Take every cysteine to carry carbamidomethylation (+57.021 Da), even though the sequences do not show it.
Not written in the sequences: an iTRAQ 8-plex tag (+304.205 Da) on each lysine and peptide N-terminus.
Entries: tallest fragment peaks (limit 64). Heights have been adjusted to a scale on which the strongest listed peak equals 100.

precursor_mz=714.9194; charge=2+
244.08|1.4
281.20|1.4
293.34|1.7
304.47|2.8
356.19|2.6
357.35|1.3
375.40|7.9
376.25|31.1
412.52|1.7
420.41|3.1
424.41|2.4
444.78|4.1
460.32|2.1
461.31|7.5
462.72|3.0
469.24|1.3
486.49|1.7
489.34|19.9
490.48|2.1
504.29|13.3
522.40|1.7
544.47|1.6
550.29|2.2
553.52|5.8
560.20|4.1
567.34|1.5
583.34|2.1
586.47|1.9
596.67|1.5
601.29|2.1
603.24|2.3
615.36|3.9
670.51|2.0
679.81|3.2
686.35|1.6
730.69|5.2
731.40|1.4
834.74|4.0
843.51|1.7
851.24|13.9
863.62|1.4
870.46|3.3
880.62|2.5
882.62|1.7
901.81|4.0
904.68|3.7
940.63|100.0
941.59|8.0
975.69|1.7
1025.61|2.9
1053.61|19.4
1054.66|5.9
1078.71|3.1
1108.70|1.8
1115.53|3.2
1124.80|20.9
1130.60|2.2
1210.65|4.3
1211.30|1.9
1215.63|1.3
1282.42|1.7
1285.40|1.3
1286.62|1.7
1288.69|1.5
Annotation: 940.63 = y8; 376.25 = b1; 489.34 = b2; 1053.61 = y9; 504.29 = y4; 941.59 = y8 isotope; 375.40 = y3; 461.31 = a2; 1054.66 = b7; 615.36 = y5-18; 490.48 = b2 isotope
Hits:
  AIPLPEEVTR (confidence 0.99)
Modified residues: only the fixed ones; Elemental formula: C57[13C]7H109N16[15N]O19; Calculated mass: 1427.8291 Da; Matched intensity: 58%; Backbone bonds with an ion: 4 of 9; Protein: Elongation factor-like GTPase 1 (Efl1, A6JCK4); Residues: 755-764; Neutral mass: 1427.824 Da; Order not fixed by the main ion series: P3-E6, V8-R10

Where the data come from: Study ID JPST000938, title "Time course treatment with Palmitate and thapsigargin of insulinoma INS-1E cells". Species of origin: Rattus rattus. Digestion: trypsin. The mass spectrometer used was LTQ Orbitrap Velos, with CID as the fragmentation method. The fragment scans are low resolution (about ±0.5 m/z).